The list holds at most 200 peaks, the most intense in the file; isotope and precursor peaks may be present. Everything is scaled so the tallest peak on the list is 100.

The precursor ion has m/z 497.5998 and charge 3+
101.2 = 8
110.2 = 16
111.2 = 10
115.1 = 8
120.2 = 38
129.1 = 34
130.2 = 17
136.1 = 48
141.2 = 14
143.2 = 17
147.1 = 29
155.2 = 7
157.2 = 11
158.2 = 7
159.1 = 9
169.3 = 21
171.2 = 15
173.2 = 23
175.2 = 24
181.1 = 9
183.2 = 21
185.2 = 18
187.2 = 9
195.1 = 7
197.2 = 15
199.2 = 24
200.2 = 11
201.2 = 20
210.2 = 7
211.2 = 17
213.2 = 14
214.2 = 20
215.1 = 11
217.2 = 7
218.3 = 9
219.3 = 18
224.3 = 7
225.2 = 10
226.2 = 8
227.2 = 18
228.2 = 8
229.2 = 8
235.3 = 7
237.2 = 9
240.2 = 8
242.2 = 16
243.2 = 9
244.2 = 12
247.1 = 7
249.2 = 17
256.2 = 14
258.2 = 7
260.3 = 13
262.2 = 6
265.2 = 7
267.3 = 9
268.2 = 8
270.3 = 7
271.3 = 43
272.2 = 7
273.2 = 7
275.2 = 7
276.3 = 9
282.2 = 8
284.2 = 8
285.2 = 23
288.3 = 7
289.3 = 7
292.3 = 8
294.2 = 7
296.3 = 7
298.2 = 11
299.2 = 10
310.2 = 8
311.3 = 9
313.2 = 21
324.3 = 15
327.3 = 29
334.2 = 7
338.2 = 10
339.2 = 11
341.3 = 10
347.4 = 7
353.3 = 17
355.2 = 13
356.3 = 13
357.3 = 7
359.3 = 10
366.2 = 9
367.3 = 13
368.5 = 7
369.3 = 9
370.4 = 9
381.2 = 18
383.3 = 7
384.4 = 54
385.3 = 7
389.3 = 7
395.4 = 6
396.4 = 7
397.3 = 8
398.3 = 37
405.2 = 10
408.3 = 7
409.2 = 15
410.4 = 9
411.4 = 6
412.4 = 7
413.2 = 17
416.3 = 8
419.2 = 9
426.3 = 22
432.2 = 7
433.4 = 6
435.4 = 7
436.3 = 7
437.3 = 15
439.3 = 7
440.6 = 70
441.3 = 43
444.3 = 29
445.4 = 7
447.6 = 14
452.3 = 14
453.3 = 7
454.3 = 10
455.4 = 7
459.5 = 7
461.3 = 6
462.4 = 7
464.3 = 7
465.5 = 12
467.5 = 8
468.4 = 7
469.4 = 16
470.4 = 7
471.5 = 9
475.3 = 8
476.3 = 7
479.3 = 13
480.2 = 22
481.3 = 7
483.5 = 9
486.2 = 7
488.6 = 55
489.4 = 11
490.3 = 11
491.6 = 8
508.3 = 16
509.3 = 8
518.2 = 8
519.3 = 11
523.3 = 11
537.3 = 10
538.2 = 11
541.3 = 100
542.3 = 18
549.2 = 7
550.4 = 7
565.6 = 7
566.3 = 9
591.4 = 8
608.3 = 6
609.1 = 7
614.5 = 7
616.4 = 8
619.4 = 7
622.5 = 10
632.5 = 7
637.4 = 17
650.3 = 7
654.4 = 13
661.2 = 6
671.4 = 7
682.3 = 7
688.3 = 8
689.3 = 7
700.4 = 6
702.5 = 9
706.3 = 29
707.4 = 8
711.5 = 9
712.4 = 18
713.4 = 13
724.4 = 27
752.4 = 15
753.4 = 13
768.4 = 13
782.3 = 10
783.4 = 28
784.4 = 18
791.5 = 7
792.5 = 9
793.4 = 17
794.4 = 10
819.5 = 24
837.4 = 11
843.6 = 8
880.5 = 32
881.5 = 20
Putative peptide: EVHAAESLLPPEAK
Match probability: 99%
Elemental formula: C66H107N17O22 | Monoisotopic mass: 1489.7777 Da | Precursor mass error: -0.1 ppm | Bond coverage: 9 of 13 | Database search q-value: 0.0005 | Stretches of unproven order: E1-H3, E6-S7, P11-E12
Interpreted peaks: 147.1 y(1), 218.3 y(2), 444.3 y(4), 541.3 y(5), 271.3 y(5)++, 654.4 y(6), 384.4 y(7)++, 366.2 b(3), 437.3 b(4), 508.3 b(5), 724.4 b(7), 837.4 b(8), 129.1 y(1)-H2O, 338.2 a(3), 110.2 imm(H), 445.4 y(4) isotope, 542.3 y(5) isotope

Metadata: Proteolytic enzyme: trypsin. Data were collected on Orbitrap Fusion Lumos. Expect fragment mass errors of up to 0.5 m/z.